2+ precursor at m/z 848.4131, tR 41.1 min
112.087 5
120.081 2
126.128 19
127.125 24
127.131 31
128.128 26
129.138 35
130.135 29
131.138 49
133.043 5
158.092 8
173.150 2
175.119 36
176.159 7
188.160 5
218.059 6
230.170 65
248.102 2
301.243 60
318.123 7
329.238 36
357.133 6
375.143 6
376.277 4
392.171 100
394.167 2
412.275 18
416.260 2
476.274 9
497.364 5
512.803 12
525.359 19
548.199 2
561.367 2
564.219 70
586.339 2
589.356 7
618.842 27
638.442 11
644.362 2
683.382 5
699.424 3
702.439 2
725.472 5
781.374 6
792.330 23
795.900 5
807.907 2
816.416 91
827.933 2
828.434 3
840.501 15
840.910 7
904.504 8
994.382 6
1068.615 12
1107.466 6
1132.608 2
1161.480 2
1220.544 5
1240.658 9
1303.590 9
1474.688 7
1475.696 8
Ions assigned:
175.119 y1
392.171 y3
564.219 y5
792.330 y7
994.382 y9
1107.466 y10
1220.544 y11
1132.608 b10
158.092 y1-17
318.123 y2-17
375.143 y3-17
1303.590 y12-64
112.087 Imm-R-17
133.043 Imm-C(cam)
Candidates:
1. TKVM(+15.99)LISDIDGDGC(+57.02)R (90%)
Modifications: oxidation on M4 and carbamidomethylation on C14
Elemental formula: C68H118N20O26S2
Monoisotopic mass: 1694.7968 Da
Mass error: +8.8 ppm
Matched intensity: 29%
Protein match: KICSTOR complex protein ITFG2 (ITFG2, Q969R8)
Residues: 127-141
Order not fixed by the main ion series: T1-M4, S7-D8, I9-D10, G11-D12, G13-C14

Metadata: Species sampled: Homo sapiens. Human lung cancer cell line U1810 was transfected with a miR-372-3p mimic (AAGUGC seed motif) or a control siRNA, in biological triplicate. Proteome changes were measured by TMT-10plex labelling with HiRIEF fractionation to find targets of AAGUGC-microRNAs. These are HCD spectra.